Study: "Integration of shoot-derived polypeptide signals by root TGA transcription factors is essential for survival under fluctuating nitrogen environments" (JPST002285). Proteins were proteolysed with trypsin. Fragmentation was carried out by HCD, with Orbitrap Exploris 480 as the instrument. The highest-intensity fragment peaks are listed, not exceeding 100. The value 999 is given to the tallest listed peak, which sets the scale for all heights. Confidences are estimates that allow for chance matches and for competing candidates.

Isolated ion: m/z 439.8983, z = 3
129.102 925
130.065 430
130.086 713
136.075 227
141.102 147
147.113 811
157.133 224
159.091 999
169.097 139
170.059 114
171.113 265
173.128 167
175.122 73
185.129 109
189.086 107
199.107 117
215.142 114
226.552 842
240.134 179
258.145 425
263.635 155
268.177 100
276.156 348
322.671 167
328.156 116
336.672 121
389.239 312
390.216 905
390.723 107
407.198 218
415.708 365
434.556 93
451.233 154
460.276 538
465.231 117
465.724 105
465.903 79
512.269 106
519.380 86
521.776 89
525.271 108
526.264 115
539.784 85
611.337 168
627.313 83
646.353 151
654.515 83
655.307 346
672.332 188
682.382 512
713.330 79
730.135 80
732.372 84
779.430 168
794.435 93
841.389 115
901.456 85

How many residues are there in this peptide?
10 amino acid residues.

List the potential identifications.
KREEEWALEK, 99%

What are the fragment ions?
mz,ion
147.113,y1
276.156,y2
389.239,y3
460.276,y4
646.353,y5
672.332,b5
336.672,b5++
465.231,b7++
521.776,b8++
129.102,y1-H2O
130.086,y1-NH3
258.145,y2-H2O
268.177,b2-NH3
525.271,b4-H2O
526.264,b4-NH3
263.635,b4-NH3++
655.307,b5-NH3
328.156,b5-NH3++
841.389,b6-NH3
157.133,int AL-CO
185.129,int AL
159.091,immonium W

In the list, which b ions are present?
b5, b7 and b8.

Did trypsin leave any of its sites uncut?
Missed after K1 and R2; count 2.

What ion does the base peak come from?
The peak at m/z 159.091 belongs to immonium W, i.e. the immonium ion of tryptophan.